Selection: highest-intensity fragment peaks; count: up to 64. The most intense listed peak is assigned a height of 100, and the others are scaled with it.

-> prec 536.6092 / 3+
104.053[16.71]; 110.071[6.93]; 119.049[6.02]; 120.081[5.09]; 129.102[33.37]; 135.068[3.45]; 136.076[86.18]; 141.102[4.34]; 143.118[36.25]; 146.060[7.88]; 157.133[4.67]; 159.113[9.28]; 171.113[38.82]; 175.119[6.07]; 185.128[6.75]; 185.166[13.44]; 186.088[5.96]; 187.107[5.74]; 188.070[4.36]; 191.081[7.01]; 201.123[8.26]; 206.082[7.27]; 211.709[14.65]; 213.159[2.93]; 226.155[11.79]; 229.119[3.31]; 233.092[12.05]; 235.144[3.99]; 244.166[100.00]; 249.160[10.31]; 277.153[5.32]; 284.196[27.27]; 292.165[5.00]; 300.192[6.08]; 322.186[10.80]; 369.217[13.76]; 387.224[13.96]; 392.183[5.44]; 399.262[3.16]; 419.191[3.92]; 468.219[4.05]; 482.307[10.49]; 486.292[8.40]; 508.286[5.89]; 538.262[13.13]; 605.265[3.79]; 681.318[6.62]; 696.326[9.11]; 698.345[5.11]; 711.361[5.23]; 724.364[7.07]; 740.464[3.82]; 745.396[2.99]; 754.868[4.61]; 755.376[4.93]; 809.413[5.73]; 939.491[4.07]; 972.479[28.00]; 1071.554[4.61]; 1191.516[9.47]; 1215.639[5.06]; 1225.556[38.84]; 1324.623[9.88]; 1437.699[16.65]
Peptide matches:
* VAVIMTGMGSDGTAGLK, fairly confident, 85%
* anything else, doubtful, 15%
PTMs: none
Error: -0.1 ppm
Share of listed intensity explained: 28%
Cleavages seen: 3 of 16
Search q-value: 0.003
Species: Bacillus subtilis
Measured neutral mass: 1606.806 Da
Order not fixed by the main ion series: V1-A2, V3-I4, M5-A14, G15-K17
Fragment ions:
| m/z | ion |
|---|---|
| 1225.556 | y13 |
| 171.113 | b2 |
| 143.118 | a2 |
| 129.102 | y1-18 |
| 284.196 | int. AVI |
| 104.053 | immonium M |
| 1437.699 | y15 |
| 159.113 | y3(2+) |
| 300.192 | y3-17 |

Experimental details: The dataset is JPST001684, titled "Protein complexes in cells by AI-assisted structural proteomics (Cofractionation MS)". Sampled organism(s): Bacillus subtilis subsp. subtilis str. 168. Sample conditions: strain: 168. The sample was digested using trypsin. Tandem mass spectra were obtained on Q Exactive.